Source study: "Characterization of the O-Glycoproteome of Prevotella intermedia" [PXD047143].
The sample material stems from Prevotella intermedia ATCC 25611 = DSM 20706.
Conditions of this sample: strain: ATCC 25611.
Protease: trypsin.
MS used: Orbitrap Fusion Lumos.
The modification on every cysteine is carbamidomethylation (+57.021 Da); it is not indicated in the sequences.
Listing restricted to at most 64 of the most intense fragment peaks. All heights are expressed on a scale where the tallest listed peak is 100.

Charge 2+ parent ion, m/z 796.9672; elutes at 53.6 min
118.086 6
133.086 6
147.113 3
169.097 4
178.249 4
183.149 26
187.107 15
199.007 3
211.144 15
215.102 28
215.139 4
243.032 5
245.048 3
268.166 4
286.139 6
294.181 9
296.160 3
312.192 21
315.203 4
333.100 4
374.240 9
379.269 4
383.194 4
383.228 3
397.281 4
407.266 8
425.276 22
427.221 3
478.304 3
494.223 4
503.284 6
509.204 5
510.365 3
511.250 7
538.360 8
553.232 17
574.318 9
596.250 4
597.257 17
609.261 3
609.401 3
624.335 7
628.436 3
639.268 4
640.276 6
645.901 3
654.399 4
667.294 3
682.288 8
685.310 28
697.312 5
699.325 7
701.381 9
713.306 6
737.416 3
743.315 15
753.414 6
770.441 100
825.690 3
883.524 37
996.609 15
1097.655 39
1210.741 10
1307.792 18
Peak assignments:
147.113	y1
374.240	y3
503.284	y4
574.318	y5
770.441	y7
883.524	y8
996.609	y9
1097.655	y10
1210.741	y11
1307.792	y12
654.399	y12^2+
215.102	b2
286.139	b3
383.194	b4
753.414	y7-17
187.107	a2
169.097	internal AP
183.149	internal PI-28
211.144	internal PI
215.139	internal IT
268.166	internal VAP
294.181	internal PIT-18
312.192	internal PIT
383.228	internal APIT
425.276	internal PITL
511.250	internal PVAEN
538.360	internal PITLL
624.335	internal PVAENL
ID: DVAPITLLPVAENLK 0.99
Chemical formula: C73H125N17O22
Calculated mass: 1591.9185 Da
Error: +0.8 ppm
Matched intensity: 67%
Backbone bonds with an ion: 11 of 14
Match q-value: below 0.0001
Order taken from the database: D1-V2, P9-V10, N13-L14